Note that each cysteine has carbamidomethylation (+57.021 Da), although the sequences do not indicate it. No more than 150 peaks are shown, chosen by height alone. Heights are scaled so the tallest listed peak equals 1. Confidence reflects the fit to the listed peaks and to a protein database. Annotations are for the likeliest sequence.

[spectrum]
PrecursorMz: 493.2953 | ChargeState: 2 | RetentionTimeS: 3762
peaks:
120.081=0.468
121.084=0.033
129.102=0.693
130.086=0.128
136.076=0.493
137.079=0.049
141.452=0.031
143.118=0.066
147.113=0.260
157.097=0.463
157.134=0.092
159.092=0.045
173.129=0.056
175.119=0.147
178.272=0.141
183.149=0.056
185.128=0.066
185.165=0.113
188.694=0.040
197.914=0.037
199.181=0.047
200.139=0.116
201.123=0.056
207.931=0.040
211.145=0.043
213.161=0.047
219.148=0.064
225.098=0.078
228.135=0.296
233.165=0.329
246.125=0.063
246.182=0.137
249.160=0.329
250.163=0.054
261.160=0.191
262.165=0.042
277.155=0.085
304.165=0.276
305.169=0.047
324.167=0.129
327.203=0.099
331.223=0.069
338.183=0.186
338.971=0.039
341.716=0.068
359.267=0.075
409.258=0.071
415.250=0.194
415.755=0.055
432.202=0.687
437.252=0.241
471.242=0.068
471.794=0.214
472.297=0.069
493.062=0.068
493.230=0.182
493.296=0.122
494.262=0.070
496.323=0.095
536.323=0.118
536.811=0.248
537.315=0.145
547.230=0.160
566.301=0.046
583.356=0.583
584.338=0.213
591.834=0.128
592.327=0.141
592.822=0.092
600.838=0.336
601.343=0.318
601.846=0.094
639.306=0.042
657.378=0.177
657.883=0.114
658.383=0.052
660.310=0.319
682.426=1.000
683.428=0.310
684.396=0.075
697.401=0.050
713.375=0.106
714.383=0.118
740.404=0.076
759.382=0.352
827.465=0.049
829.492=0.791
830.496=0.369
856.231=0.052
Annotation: y6 at 682.426, y7 at 829.492, a1 at 129.102, y5 at 583.356, immonium F at 120.081, b1 at 157.097, y7 M+1 at 830.496, y6 M+1 at 683.428, b2 at 304.165, y1 at 147.113, int(VSHI) at 437.252, y7++ at 415.250, int(SHI) at 338.183, y2 at 246.182, int(VSH) at 324.167, y1-NH3 at 130.086, precursor++ at 493.296, int(IV-CO) at 185.165, y4 at 496.323, int(SH) at 225.098, b6 at 740.404, y3 at 359.267, y6++ at 341.716, y7++ M+1 at 415.755, int(IV) at 213.161, b2 M+1 at 305.169, immonium F M+1 at 121.084
Best candidate: (+43.01)-LFVSHIVK
ID confidence: 85%
Alternatives: anything else (confidence 15%)
Modified residues: carbamylation on the N-terminus
Mass error: +0.4 ppm
Source protein: Cytochrome P450 2J5 (Cyp2j5, O54749)
Protein's organism: Mus musculus
Residues whose order the peaks leave open: none

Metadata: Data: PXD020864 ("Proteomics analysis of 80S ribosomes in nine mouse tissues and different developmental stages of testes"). The sample under study is from Mus musculus. Conditions of this sample: material: kidney; time: adult; extract: 80S ribosome (monosome) proteins. Protein digestion was performed with trypsin. Spectra were recorded on Orbitrap Fusion Lumos using HCD fragmentation.